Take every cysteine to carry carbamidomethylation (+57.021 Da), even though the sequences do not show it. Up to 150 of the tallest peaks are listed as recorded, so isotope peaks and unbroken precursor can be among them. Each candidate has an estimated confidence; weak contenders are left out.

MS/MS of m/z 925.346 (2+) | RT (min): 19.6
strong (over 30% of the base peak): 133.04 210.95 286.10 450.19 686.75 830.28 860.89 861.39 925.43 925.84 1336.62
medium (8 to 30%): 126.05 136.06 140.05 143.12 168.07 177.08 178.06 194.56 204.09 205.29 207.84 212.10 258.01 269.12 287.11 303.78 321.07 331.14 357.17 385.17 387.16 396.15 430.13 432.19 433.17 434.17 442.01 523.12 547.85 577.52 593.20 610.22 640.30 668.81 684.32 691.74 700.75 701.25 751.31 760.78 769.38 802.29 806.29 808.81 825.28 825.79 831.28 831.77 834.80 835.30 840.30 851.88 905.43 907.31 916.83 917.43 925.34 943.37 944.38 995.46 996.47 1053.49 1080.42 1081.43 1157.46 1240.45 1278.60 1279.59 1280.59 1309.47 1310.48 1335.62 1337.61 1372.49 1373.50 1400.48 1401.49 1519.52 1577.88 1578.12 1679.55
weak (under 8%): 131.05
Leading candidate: AVCCSDHIHCCPNGY
Estimated confidence: 0.99
Other contenders: nothing close
Molecular formula: C73H108N24O25S4
Monoisotopic mass: 1848.6800 Da
Cleavages seen: 10 of 14
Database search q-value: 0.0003
Order not fixed by the main ion series: A1-V2, C4-D6, P12-N13
Explained peaks:
* 450.19 = y4+
* 610.22 = y5+
* 907.31 = y7+
* 1157.46 = y9+
* 840.30 = y13++
* 331.14 = b3+
* 830.28 = b7+
* 943.37 = b8+
* 1080.42 = b9+
* 1240.45 = b10+
* 1400.48 = b11+
* 700.75 = b11++
* 806.29 = b13++
* 834.80 = b14++
* 432.19 = y4-H2O+
* 433.17 = y4-NH3+
* 593.20 = y5-NH3+
* 831.77 = y13-NH3++
* 691.74 = b11-H2O++
* 143.12 = a2+
* 802.29 = a7+
* 1372.49 = a11+
* 916.83 = precursor-NH3++
* 925.34 = precursor++
* 269.12 = int PNG
* 523.12 = int CCSD
* 133.04 = immonium C(cam)
* 434.17 = y4-NH3+ 13C
* 701.25 = b11++ 13C
* 831.28 = b7+ 13C
* 835.30 = b14++ 13C
* 925.84 = precursor++ 13C
* 944.38 = b8+ 13C
* 1081.43 = b9+ 13C
* 1373.50 = a11+ 13C
* 1401.49 = b11+ 13C

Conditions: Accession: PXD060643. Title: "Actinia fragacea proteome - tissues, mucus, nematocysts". Organism of origin: Actinia fragacea. Experimental condition: extract: SDT buffer protein extract, trypsin digest. Proteins were digested with trypsin. The mass spectrometer used was Q Exactive HF, with HCD as the fragmentation method.